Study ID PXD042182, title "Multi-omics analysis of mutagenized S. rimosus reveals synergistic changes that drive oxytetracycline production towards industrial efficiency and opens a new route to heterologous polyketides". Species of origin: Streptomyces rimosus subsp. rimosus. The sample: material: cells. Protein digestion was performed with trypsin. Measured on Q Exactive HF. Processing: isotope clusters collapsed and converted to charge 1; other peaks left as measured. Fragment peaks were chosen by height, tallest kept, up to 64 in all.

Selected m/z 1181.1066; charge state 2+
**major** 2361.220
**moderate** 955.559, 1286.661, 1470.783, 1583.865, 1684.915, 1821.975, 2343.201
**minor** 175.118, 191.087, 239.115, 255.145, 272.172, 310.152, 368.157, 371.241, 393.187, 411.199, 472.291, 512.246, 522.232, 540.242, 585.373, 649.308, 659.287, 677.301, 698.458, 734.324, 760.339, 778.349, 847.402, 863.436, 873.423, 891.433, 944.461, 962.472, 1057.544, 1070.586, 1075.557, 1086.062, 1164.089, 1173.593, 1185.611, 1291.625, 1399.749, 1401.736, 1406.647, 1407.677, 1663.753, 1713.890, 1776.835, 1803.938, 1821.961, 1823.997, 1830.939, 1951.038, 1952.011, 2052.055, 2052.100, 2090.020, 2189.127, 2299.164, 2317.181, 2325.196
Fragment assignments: 175.118 y1; 239.115 int. HT; 255.145 y2-NH3; 272.172 y2; 310.152 b3; 368.157 int. HTE; 371.241 y3; 393.187 b4-H2O; 411.199 b4; 472.291 y4; 512.246 a5; 522.232 b5-H2O; 540.242 b5; 585.373 y5; 649.308 a6; 659.287 b6-H2O; 677.301 b6; 698.458 y6; 760.339 b7-H2O; 778.349 b7; 863.436 a8; 873.423 b8-H2O; 891.433 b8; 944.461 b9-H2O; 955.559 y9; 962.472 b9; 1057.544 b10-H2O; 1070.586 y10; 1075.557 b10; 1086.062 y20-H2O 2+; 1185.611 y11; 1286.661 y12; 1291.625 b12; 1399.749 y13; 1406.647 b13; 1470.783 y14; 1583.865 y15; 1663.753 b16; 1684.915 y16; 1776.835 b17; 1821.975 y17; 2052.055 y19; 2189.127 y20; 2361.220 precursor
What it could be: {"TAHTEHTIAITDDGAEILTVPR": "99%"}
Mods: none | Molecular formula: C101H165N29O36 | Theoretical neutral mass: 2360.1972 Da | Share of listed intensity explained: 85% | Residues whose order the peaks leave open: T1-A2, G14-E16